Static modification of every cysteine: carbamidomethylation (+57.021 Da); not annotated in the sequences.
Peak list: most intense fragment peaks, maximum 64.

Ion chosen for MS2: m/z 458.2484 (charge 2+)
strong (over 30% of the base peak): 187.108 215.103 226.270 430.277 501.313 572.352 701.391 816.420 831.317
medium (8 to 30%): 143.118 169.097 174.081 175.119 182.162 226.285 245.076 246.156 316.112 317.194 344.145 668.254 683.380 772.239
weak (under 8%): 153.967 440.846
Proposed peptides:
#1 VDEAALAAR (confidence 0.99)
Modified residues: none
Monoisotopic mass: 914.4821 Da
Precursor error: +0.1 ppm
Cleavages seen: 8 of 8
Source protein: Uncharacterized protein (CHLRE_18g749797v5, A0A2K3CNK3)
Protein positions: 1699-1707
Organism: Chlamydomonas reinhardtii
Neutral mass: 914.482 Da
Order taken from the database: none
Ion assignments: [(175.119, "y1+"), (187.108, "a2+"), (215.103, "b2+"), (245.076, "int DE"), (246.156, "y2+"), (316.112, "int DEA"), (317.194, "y3+"), (344.145, "b3+"), (430.277, "y4+"), (501.313, "y5+"), (572.352, "y6+"), (683.380, "y7-H2O+"), (701.391, "y7+"), (816.420, "y8+")]

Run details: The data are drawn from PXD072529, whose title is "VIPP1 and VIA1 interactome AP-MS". Organisms in this study: Synechocystis sp. PCC 6803 and Chlamydomonas reinhardtii. Proteins were digested with trypsin. The data were collected using HCD fragmentation.